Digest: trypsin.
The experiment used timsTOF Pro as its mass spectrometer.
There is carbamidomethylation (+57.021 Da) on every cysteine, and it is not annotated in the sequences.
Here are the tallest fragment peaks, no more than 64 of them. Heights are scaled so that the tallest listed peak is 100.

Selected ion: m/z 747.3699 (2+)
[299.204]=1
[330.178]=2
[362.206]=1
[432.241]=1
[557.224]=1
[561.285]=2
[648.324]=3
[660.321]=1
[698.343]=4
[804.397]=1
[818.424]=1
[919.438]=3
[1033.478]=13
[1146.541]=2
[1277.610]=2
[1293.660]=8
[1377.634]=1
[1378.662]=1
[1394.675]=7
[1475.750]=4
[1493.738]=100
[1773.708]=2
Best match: VTFLNDKDEDAVK - secure, 99%
Mods: none
Elemental formula: C65H104N16O24
Monoisotopic mass: 1492.7409 Da
Error: -10.5 ppm
Backbone bonds with an ion: 8 of 12
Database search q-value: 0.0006
Precursor neutral mass: 1492.725 Da
Peptide ends: one end was not made by the enzyme
Stretches of unproven order: T2-F3, D10-K13
Interpreted peaks: 432.241 [y4] | 561.285 [y5] | 804.397 [y7] | 919.438 [y8] | 1033.478 [y9] | 1146.541 [y10] | 1394.675 [y12] | 818.424 [b7] | 299.204 [y3-H2O] | 1377.634 [y12-NH3] | 330.178 [b3-H2O] | 1493.738 [p] | 362.206 [internal TFL]